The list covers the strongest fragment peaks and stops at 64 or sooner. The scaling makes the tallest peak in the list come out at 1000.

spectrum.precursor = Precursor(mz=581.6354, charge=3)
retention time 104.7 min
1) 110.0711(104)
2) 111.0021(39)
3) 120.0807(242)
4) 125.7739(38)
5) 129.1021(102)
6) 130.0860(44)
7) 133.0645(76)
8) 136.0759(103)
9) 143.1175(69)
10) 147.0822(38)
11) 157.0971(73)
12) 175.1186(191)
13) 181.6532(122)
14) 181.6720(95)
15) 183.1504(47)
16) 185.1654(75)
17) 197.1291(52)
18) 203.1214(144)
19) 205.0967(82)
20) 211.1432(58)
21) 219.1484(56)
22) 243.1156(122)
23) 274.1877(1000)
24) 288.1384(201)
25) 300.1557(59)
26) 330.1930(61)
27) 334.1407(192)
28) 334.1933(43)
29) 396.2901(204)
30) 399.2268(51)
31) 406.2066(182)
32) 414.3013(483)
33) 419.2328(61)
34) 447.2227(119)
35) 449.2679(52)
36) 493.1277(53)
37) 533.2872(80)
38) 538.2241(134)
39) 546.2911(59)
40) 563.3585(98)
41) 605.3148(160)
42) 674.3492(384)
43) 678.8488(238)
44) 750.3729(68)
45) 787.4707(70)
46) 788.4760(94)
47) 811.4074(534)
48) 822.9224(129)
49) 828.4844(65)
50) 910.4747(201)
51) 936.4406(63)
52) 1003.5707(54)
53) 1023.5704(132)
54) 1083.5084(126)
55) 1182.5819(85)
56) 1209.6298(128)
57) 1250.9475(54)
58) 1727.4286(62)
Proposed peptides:
  VGMVFGELVHGEVDVR: confident
Theoretical neutral mass: 1741.8821 Da
Share of listed intensity explained: 55%
Cleavages seen: 9 of 15
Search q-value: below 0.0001
Protein match: GCN5-related N-acetyltransferase (Rv0730, I6XW38)
Observed mass: 1741.884 Da
Residues whose order the peaks leave open: V1-G2, G6-L8, G11-D14
Matched peaks: 175.1186 [y1+] | 274.1877 [y2+] | 674.3492 [y6+] | 811.4074 [y7+] | 406.2066 [y7++] | 910.4747 [y8+] | 1209.6298 [y11+] | 605.3148 [y11++] | 678.8488 [y12++] | 157.0971 [b2+] | 288.1384 [b3+] | 447.2227 [y8-NH3++] | 129.1021 [a2+] | 205.0967 [FG internal] | 300.1557 [GEL internal] | 334.1407 [FGE internal] | 399.2268 [GELV internal] | 110.0711 [imm H] | 120.0807 [imm F]

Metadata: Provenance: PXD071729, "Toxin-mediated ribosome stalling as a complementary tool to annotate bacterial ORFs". Source species: Mycobacterium tuberculosis H37Rv. Digested with trypsin. Data were collected on Orbitrap Eclipse.